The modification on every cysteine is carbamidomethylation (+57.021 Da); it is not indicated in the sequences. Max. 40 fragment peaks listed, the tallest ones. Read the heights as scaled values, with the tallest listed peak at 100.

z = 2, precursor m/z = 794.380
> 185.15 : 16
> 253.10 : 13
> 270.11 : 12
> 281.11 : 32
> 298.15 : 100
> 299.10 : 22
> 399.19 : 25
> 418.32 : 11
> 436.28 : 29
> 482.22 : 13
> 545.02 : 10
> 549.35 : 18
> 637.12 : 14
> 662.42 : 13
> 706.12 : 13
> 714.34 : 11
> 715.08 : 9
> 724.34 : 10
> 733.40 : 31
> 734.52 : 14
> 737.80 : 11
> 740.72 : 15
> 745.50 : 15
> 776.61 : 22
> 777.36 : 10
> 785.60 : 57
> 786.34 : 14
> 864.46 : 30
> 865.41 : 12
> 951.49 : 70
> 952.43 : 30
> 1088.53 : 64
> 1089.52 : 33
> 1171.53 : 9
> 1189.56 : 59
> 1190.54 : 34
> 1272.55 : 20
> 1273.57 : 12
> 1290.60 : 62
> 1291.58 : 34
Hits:
1. CHTTHSMALIHNR(+10): 0.99
Elemental formula: C58[13C]6H104N20[15N]4O19S2
Intensity explained: 87%
From protein: DNA replication licensing factor MCM4 (MCM4, P33991)
Protein positions: 331-343
Taxon: Homo sapiens
Order not shown by the fragments: none
Assignments:
185.15,y1
270.11,a2
281.11,y2-H2O
298.15,b2
299.10,y2
399.19,b3
436.28,y3
482.22,b4-H2O
545.02,y9²⁺
549.35,y4
637.12,b5
662.42,y5
714.34,y12²⁺
724.34,b6
733.40,y6
734.52,y6 M+1
785.60,precursor-H2O²⁺
786.34,precursor-NH3²⁺
864.46,y7
865.41,y7 M+1
951.49,y8
952.43,y8 M+1
1088.53,y9
1089.52,y9 M+1
1171.53,y10-H2O
1189.56,y10
1190.54,y10 M+1
1272.55,y11-H2O or b11-NH3
1290.60,y11
1291.58,y11 M+1

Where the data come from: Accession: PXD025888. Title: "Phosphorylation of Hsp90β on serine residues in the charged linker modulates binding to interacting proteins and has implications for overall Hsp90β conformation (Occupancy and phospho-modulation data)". Taxon: Homo sapiens. Instrument of acquisition: Orbitrap Fusion. Fragment masses are of low resolution, good to about 0.5 m/z.